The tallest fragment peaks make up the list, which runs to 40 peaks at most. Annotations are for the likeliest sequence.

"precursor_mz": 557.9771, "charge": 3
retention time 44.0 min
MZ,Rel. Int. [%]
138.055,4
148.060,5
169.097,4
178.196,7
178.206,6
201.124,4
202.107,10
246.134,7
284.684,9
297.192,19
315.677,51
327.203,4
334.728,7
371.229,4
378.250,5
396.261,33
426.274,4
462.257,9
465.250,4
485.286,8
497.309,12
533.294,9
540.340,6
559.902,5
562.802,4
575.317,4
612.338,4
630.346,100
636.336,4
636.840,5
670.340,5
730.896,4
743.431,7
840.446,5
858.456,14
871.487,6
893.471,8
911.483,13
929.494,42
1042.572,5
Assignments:
internal PA	169.097
internal SL	201.124
internal PAK	297.192
y6^2	315.677
b3	371.229
internal PAKV	396.261
y4	462.257
b9^2	465.250
internal PAKVT	497.309
y5	533.294
y6-H2O	612.338
y6	630.346
b6-H2O	670.340
y7	743.431
b8-H2O	840.446
b8	858.456
y9	871.487
b9-H2O	911.483
b9	929.494
b10	1042.572
Best candidate: EKITESLGALPAKVTD, highly likely, 90%
Elemental formula: C73H126N18O26 | Organism: Physcomitrium patens | Measured neutral mass: 1670.909 Da

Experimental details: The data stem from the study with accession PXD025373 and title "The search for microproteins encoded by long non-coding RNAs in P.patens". The sample originates from Physcomitrium patens. Endogenous peptide extraction as described previously; LC-MS/MS on a Q Exactive HF. The analysis was done without digesting the sample with a protease. The fragmentation method was HCD, and the measurements were made on Q Exactive HF.